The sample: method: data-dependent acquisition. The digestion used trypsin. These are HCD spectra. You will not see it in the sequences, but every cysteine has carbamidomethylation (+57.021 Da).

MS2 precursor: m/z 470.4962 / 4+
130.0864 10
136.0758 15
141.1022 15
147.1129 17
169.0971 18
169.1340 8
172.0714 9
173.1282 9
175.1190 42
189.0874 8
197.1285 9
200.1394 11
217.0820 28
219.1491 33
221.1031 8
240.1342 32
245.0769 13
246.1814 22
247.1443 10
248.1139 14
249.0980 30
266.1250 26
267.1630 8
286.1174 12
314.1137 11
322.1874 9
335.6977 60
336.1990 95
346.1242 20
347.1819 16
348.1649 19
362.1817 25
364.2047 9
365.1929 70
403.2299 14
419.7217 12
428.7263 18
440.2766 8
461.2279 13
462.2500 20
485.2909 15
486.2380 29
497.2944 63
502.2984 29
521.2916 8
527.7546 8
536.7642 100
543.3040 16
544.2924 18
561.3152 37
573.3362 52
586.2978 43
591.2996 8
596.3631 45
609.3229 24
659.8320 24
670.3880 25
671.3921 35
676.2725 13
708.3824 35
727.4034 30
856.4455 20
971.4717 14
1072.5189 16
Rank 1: QHVPVFVSDEMVGHKLG
Chance of being right: 85%
PTMs: none
Elemental formula: C84H131N23O24S
Mass error: +5.3 ppm
Bond coverage: 6 of 16
Termini: one end was not made by the enzyme
Residues whose order the peaks leave open: Q1-H2, S8-G17
Annotation:
130.0864 10 unknown
136.0758 15 unknown
141.1022 15 unknown
147.1129 17 unknown
169.0971 18 unknown
169.1340 8 unknown
172.0714 9 unknown
173.1282 9 unknown
175.1190 42 unknown
189.0874 8 unknown
197.1285 9 unknown
200.1394 11 unknown
217.0820 28 unknown
219.1491 33 unknown
221.1031 8 unknown
240.1342 32 unknown
245.0769 13 unknown
246.1814 22 unknown
247.1443 10 unknown
248.1139 14 b2-H2O
249.0980 30 b2-NH3
266.1250 26 b2
267.1630 8 unknown
286.1174 12 unknown
314.1137 11 unknown
322.1874 9 unknown
335.6977 60 unknown
336.1990 95 unknown
346.1242 20 unknown
347.1819 16 b3-H2O
348.1649 19 b3-NH3
362.1817 25 unknown
364.2047 9 unknown
365.1929 70 b3
403.2299 14 unknown
419.7217 12 unknown
428.7263 18 unknown
440.2766 8 unknown
461.2279 13 unknown
462.2500 20 b4
485.2909 15 unknown
486.2380 29 unknown
497.2944 63 unknown
502.2984 29 unknown
521.2916 8 unknown
527.7546 8 y10-H2O^2
536.7642 100 y10^2
543.3040 16 b5-H2O
544.2924 18 b5-NH3
561.3152 37 b5
573.3362 52 unknown
586.2978 43 y11^2
591.2996 8 unknown
596.3631 45 unknown
609.3229 24 unknown
659.8320 24 y12^2
670.3880 25 unknown
671.3921 35 unknown
676.2725 13 unknown
708.3824 35 b6
727.4034 30 unknown
856.4455 20 unknown
971.4717 14 unknown
1072.5189 16 y10